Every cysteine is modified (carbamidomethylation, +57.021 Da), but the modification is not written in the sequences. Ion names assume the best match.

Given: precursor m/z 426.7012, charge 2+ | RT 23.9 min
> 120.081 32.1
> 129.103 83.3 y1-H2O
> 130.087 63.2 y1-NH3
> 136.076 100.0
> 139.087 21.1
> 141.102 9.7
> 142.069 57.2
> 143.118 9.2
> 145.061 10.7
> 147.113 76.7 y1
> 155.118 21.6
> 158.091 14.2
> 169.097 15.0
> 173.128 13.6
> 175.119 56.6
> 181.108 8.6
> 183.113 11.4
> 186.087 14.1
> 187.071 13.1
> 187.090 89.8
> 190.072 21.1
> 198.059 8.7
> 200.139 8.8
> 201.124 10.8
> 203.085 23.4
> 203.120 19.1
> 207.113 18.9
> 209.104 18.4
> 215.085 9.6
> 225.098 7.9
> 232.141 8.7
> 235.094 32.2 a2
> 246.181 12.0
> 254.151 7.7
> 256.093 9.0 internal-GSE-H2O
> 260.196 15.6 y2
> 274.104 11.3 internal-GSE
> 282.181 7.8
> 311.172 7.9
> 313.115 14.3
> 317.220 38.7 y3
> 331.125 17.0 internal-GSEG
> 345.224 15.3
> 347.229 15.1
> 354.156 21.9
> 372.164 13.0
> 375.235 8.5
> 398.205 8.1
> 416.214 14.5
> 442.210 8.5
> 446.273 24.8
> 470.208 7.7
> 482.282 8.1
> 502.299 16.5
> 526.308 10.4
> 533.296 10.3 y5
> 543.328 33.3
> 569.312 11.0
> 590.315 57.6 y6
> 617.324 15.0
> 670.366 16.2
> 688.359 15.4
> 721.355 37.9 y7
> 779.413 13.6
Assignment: MMGSEGLK 0.99
Modified residues: none | Error: -0.3 ppm | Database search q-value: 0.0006 | Precursor neutral mass: 851.388 Da | Stretches of unproven order: S4-E5

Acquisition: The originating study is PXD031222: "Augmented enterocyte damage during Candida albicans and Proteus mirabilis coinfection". Species listed for the study: Candida albicans and Proteus mirabilis HI4320. The sample: strain: HI4320; medium: KBM cell culture medium; treatment: none (unconditioned medium); time: 5 h. The proteins were cleaved with trypsin. The instrument in this experiment was Q Exactive HF.